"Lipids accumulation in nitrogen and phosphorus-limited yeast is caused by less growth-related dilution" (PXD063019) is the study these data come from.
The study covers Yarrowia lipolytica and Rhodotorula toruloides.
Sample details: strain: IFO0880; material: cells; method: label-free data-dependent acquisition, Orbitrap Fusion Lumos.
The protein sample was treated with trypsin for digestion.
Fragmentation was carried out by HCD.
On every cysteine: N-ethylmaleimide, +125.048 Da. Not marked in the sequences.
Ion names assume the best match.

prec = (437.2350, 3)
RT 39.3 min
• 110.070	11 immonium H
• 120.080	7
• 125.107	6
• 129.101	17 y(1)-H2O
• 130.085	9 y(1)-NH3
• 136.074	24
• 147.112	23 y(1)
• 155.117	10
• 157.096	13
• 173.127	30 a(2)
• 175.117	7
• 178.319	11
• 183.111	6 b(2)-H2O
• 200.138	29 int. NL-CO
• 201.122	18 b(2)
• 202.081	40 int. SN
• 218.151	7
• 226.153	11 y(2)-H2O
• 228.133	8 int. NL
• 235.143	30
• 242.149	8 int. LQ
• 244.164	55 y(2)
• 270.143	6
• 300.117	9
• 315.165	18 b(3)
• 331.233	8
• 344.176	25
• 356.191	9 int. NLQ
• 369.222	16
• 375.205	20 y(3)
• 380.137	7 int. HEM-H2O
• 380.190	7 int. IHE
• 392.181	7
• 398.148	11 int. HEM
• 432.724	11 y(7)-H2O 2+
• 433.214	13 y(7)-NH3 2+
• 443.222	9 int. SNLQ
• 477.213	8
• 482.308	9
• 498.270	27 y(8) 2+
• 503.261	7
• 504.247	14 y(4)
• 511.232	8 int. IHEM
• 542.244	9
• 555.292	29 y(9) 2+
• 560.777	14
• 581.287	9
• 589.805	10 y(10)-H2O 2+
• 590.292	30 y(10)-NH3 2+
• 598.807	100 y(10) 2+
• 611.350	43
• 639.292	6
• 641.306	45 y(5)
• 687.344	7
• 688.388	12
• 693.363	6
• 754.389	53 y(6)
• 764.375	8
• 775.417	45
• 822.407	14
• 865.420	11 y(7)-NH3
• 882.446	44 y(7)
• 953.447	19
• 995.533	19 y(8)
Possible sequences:
  LSNLQIHEMPK (0.99)
PTMs: none | Mass error: -2.2 ppm | Explained intensity: 65% | Observed mass: 1308.683 Da | Stretches of unproven order: none